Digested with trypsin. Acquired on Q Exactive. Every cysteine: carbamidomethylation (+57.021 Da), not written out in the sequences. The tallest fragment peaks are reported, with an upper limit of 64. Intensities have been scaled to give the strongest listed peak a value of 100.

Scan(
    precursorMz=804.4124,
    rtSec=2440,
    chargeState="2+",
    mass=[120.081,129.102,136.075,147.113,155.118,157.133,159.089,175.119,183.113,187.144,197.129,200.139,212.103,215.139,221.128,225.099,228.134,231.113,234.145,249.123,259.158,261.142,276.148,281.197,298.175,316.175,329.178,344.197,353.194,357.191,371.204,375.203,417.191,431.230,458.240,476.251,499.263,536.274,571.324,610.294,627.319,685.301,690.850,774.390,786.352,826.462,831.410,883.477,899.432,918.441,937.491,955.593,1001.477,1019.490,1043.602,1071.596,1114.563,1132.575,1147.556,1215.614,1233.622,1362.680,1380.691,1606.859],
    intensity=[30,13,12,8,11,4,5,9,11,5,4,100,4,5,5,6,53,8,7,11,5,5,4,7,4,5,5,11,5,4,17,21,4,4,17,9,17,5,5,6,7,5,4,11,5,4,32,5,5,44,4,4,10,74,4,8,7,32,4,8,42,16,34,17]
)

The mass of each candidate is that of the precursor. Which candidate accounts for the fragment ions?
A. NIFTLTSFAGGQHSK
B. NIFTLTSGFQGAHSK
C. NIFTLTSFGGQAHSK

B fits best.

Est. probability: 99%
Marked peaks:
m/z 120.081: Imm-F
m/z 129.102: y1-H2O
m/z 147.113: y1
m/z 187.144: int. TL-CO
m/z 197.129: int. TL-H2O
m/z 200.139: a2
m/z 215.139: int. TL
m/z 221.128: int. FT-CO
m/z 225.099: int. HS
m/z 228.134: b2
m/z 231.113: int. FT-H2O
m/z 234.145: y2
m/z 249.123: int. FT
m/z 353.194: y3-H2O
m/z 357.191: b3-H2O
m/z 371.204: y3
m/z 375.203: b3
m/z 458.240: b4-H2O
m/z 476.251: b4
m/z 499.263: y5
m/z 571.324: b5-H2O
m/z 610.294: y6-NH3
m/z 627.319: y6
m/z 690.850: y13++
m/z 774.390: y7
m/z 831.410: y8
m/z 918.441: y9
m/z 1001.477: y10-H2O
m/z 1019.490: y10
m/z 1114.563: y11-H2O
m/z 1132.575: y11
m/z 1215.614: y12-H2O
m/z 1233.622: y12
m/z 1362.680: y13-H2O
m/z 1380.691: y13